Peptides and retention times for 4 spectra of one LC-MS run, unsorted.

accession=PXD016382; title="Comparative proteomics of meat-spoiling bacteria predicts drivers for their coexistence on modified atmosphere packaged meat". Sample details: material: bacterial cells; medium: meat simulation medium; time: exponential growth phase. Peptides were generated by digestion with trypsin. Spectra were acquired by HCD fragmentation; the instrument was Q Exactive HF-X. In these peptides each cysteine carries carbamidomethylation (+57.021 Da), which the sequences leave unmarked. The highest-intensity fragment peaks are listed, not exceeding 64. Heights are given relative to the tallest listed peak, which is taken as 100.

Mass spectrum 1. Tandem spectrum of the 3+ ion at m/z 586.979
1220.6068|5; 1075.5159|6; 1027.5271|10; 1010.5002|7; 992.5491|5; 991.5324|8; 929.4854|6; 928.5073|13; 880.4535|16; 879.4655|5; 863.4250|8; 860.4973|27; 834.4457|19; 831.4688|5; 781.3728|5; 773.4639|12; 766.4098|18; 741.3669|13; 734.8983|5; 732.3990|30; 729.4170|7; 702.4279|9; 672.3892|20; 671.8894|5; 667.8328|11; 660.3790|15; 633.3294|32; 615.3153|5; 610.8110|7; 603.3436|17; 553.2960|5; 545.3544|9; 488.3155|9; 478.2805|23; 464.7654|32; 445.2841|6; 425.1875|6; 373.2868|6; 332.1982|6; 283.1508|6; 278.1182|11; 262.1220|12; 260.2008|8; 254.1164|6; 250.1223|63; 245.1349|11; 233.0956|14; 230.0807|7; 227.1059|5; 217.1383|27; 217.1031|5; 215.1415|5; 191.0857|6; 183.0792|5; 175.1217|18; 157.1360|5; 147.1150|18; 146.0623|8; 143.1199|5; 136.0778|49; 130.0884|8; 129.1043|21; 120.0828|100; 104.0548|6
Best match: KATSSSAVFNYN[+0.9840]DILK (99%)
Peak identities: 120.08 (immonium F) | 129.10 (y1-H2O) | 130.09 (y1-NH3) | 136.08 (immonium Y) | 147.12 (y1) | 260.20 (y2) | 373.29 (y3) | 425.19 (int FNY) | 488.32 (y4) | 603.34 (y5) | 615.32 (b7-H2O) | 633.33 (b7) | 732.40 (b8) | 741.37 (b14-H2O++) | 766.41 (y6) | 863.43 (y7-NH3) | 879.47 (b9) | 880.45 (y7) | 1010.50 (y8-NH3) | 1027.53 (y8)
Eluted at 46.3 min

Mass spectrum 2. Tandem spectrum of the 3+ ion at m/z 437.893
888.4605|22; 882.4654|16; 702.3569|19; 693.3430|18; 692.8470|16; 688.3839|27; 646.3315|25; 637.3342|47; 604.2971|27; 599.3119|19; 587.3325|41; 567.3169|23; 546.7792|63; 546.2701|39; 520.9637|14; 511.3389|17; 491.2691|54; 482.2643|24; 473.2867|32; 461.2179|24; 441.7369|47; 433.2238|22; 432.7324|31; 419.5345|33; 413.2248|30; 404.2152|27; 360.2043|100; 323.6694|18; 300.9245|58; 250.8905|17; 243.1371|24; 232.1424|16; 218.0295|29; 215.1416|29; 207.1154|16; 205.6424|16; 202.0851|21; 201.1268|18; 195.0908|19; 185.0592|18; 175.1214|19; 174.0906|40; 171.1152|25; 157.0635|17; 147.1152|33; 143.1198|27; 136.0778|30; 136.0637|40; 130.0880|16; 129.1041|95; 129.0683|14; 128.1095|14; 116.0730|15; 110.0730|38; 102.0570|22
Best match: NSEVGHTNIGAGR (99%)
Peak identities: 102.06 (immonium E) | 110.07 (immonium H) | 129.07 (int GA) | 143.12 (int IG-CO) | 171.12 (int IG) | 174.09 (a2) | 175.12 (y1) | 185.06 (b2-NH3) | 195.09 (int GH) | 202.09 (b2) | 232.14 (y2) | 360.20 (y4) | 404.22 (y8-H2O++) | 413.22 (y8++) | 432.73 (y9-H2O++) | 433.22 (y9-NH3++) | 441.74 (y9++) | 473.29 (y5) | 482.26 (y10-H2O++) | 491.27 (y10++) | 587.33 (y6) | 599.31 (y12++) | 688.38 (y7) | 882.47 (y9)
Eluted at 25.3 min

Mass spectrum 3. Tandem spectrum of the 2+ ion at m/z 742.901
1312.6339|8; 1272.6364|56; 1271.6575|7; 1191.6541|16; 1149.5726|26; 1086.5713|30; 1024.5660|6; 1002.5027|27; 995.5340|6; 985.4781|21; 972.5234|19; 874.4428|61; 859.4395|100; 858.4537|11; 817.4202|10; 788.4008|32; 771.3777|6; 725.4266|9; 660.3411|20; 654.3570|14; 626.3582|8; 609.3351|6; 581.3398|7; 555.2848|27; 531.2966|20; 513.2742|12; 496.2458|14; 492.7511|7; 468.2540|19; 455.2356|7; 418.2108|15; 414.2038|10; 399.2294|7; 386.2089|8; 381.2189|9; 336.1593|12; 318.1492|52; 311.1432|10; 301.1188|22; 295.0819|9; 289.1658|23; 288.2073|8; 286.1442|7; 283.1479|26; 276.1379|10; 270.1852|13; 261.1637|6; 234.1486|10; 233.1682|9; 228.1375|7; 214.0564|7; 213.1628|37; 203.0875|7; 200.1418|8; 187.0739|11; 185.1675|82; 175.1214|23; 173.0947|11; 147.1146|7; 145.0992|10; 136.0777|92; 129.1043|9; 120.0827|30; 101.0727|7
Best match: LVGENIAQQ[+0.9840]LENR (98%)
Peak identities: 101.07 (immonium Q) | 175.12 (y1) | 185.17 (a2) | 187.07 (int GE) | 200.14 (int NI-CO) | 213.16 (b2) | 228.14 (int NI) | 270.19 (b3) | 286.14 (int VGE) | 289.17 (y2) | 301.12 (int GEN) | 381.22 (b4-H2O) | 399.23 (b4) | 414.20 (int GENI) | 418.21 (y3) | 496.25 (b5-NH3) | 513.27 (b5) | 531.30 (y4) | 609.34 (b6-NH3) | 626.36 (b6) | 660.34 (y5) | 771.38 (y6-NH3) | 788.40 (y6) | 859.44 (y7) | 972.52 (y8) | 1086.57 (y9) | 1272.64 (y11)
Eluted at 50.8 min

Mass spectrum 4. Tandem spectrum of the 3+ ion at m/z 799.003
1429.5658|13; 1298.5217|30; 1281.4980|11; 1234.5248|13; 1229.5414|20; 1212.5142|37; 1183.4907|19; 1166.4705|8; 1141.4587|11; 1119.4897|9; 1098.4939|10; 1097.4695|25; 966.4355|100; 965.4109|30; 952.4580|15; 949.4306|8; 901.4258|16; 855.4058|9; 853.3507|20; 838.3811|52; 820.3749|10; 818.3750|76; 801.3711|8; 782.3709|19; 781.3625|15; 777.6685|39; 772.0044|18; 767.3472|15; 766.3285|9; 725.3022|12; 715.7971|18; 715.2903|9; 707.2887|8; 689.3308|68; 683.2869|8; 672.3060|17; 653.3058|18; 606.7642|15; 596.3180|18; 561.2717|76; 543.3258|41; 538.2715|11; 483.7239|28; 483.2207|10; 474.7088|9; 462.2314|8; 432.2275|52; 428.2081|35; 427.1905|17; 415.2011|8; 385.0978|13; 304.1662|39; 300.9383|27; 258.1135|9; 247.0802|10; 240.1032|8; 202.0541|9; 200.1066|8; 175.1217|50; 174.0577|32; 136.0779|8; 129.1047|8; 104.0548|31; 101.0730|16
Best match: IGETHDGGAQMDW[+31.9898]M[+15.9949]EQEQER (90%)
Peak identities: 101.07 (immonium Q) | 104.05 (immonium M) | 175.12 (y1) | 200.11 (int AQ) | 240.10 (int EQ-H2O) | 247.08 (int MD) | 258.11 (int EQ) | 304.17 (y2) | 415.20 (y3-NH3) | 432.23 (y3) | 483.72 (b10++) | 538.27 (b5) | 561.27 (y4) | 606.76 (b12++) | 653.31 (b6) | 672.31 (y5-NH3) | 683.29 (y10-CH4SO++) | 689.33 (y5) | 707.29 (b13-NH3++) | 715.29 (y10++) | 715.80 (b13++) | 767.35 (b8) | 777.67 (p-CH4SO+++) | 818.38 (y6) | 820.37 (b9-H2O) | 838.38 (b9) | 965.41 (y7) | 966.44 (b10) | 1119.49 (y8-CH4SO) | 1141.46 (y19++) | 1166.47 (y8-NH3) | 1183.49 (y8) | 1212.51 (b12) | 1281.50 (y9-NH3) | 1298.52 (y9) | 1429.57 (y10)
Eluted at 34.4 min